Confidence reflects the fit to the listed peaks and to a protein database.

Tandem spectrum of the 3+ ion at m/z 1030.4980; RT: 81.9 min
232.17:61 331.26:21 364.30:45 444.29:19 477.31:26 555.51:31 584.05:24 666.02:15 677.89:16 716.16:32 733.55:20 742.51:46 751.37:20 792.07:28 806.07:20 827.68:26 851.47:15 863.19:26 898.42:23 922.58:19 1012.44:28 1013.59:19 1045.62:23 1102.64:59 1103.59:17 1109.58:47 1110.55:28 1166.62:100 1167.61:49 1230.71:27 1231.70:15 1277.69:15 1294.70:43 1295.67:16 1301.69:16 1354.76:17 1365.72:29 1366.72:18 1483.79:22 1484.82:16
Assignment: IHILPSM[+15.9949]NPDGYEVAAAQGPNM[+15.9949]SGYLVGR, 0.99
Mods: oxidation on M7 and oxidation on M22 | Chemical formula: C134H209N37O43S2 | Mass error: -0.8 ppm | Residues whose order the peaks leave open: I1-I3, P5-N8, P9-Y12, N21-M22, S23-Y25, G28-R29
Assignments: y2+ at 232.17 | y3+ at 331.26 | y4+ at 444.29 | y7+ at 751.37 | y9+ at 1012.44 | y10+ at 1109.58 | y10++ at 555.51 | y11+ at 1166.62 | y11++ at 584.05 | y12+ at 1294.70 | y13+ at 1365.72 | b3+ at 364.30 | b4+ at 477.31 | b8+ at 922.58 | b12+ at 1354.76 | b12++ at 677.89 | b13+ at 1483.79 | b13++ at 742.51 | b14++ at 792.07 | b15++ at 827.68 | b16++ at 863.19 | y12-NH3+ at 1277.69 | b13-H2O++ or y7-H2O+ at 733.55 | y8+ or b17++ at 898.42 | y9+ iso1 at 1013.59 | y10+ iso1 at 1110.55 | y11+ iso1 at 1167.61 | y12+ iso1 at 1295.67 | y13+ iso1 at 1366.72 | b13+ iso1 at 1484.82

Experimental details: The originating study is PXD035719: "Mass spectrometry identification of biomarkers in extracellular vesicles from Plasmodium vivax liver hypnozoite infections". The sample: material: plasma extracellular vesicles. enzyme=trypsin. Fragmentation was carried out by HCD, with Orbitrap Fusion Lumos as the instrument. Fragment m/z values are accurate only to about 0.5.